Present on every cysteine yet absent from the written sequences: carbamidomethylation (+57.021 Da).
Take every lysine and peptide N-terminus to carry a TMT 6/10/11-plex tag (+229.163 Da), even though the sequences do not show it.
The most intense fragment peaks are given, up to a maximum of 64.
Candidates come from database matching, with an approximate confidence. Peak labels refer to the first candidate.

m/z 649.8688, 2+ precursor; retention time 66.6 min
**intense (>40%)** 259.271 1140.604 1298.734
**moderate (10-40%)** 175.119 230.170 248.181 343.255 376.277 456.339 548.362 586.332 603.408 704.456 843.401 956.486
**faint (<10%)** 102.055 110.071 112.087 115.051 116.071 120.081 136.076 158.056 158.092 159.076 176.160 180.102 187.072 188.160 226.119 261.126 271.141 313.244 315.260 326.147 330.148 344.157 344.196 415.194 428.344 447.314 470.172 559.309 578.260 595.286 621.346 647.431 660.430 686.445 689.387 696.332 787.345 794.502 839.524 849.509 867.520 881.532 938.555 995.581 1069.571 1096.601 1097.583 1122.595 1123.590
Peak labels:
y1	175.119
y5	595.286
y6	696.332
y7	843.401
y8	956.486
b1	343.255
b2	456.339
b3	603.408
b4	704.456
b5	867.520
b6	938.555
b7	995.581
y1-NH3	158.092
y3-NH3	344.157
y4-NH3	415.194
y5-NH3	578.260
b4-H2O	686.445
b5-H2O	849.509
a1	315.260
a2	428.344
a5	839.524
p	1298.734
imm. E	102.055
imm. R-NH3	112.087
imm. F	120.081
imm. Y	136.076
tag ion	230.170
Candidates:
1. LIFTYAGER (0.99)
PTMs: only the fixed ones; Molecular formula: C58[13C]4H96N13[15N]O16; Theoretical neutral mass: 1297.7233 Da; Error: -0.2 ppm; Share of listed intensity explained: 45%; Species: Bacillus subtilis

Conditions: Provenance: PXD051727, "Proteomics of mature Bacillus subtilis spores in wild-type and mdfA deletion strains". The sample was taken from Bacillus subtilis PY79. Sample details: strain: PY79; material: mature spores; extract: high pH reversed-phase peptide fraction; fraction: 5. Digested with trypsin. Instrument of acquisition: Orbitrap Fusion.